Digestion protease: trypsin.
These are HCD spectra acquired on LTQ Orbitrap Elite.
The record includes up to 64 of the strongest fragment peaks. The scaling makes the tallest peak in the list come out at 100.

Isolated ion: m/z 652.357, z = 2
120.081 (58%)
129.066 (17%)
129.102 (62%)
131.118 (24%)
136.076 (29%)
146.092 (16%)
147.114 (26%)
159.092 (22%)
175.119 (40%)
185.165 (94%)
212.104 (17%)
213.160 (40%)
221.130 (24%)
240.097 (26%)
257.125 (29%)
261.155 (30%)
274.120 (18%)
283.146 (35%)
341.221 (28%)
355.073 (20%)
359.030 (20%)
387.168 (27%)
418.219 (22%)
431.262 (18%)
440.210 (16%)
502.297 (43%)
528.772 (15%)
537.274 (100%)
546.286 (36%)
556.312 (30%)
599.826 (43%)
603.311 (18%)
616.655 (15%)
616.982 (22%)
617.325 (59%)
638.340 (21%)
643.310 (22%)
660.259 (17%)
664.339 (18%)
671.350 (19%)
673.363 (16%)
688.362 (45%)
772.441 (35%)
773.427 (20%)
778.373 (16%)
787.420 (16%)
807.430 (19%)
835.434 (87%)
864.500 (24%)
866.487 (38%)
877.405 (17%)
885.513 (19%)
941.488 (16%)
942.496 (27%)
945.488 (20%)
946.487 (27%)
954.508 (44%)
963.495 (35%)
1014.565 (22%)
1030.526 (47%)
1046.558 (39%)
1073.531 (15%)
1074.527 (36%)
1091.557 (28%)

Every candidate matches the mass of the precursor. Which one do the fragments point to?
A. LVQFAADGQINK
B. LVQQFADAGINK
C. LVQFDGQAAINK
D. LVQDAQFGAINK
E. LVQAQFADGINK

Answer: B
Matched b and y ions: 8 for A, 13 for B, 8 for C, 8 for D and 9 for E.

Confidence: firm, 99%
Identified fragments:
120.081 imm. F
129.066 internal-AG
129.102 y1-18
147.114 y1
185.165 a2
213.160 b2
257.125 internal-QQ
261.155 y2
341.221 b3
418.219 y8^2
431.262 y4
502.297 y5
537.274 y10-18^2
546.286 y10^2
617.325 y6
688.362 y7
835.434 y8
945.488 y9-18
963.495 y9
1073.531 y10-18
1074.527 y10-17
1091.557 y10